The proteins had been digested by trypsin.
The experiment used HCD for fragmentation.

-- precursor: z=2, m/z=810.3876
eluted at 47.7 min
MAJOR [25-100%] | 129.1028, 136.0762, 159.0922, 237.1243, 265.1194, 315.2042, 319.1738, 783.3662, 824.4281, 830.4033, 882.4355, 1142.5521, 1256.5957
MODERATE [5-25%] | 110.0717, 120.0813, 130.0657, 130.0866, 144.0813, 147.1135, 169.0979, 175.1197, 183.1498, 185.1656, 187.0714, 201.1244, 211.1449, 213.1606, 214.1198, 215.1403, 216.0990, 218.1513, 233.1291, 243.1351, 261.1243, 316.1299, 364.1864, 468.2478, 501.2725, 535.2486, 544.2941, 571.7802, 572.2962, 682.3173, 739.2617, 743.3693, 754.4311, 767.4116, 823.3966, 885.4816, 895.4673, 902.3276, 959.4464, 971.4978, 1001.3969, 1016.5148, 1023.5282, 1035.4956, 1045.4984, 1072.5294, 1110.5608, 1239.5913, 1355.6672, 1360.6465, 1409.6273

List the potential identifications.
TYVNPYVTFTDSGR, 0.99

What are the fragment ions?
120.0813,immonium F
136.0762,immonium Y
175.1197,y1
201.1244,internal VT
214.1198,internal VN
233.1291,internal PY-CO
237.1243,a2
261.1243,internal PY
265.1194,b2
319.1738,y3
364.1864,b3
535.2486,y5
571.7802,y10²⁺
682.3173,y6
783.3662,y7
882.4355,y8
1045.4984,y9
1142.5521,y10
1256.5957,y11
1355.6672,y12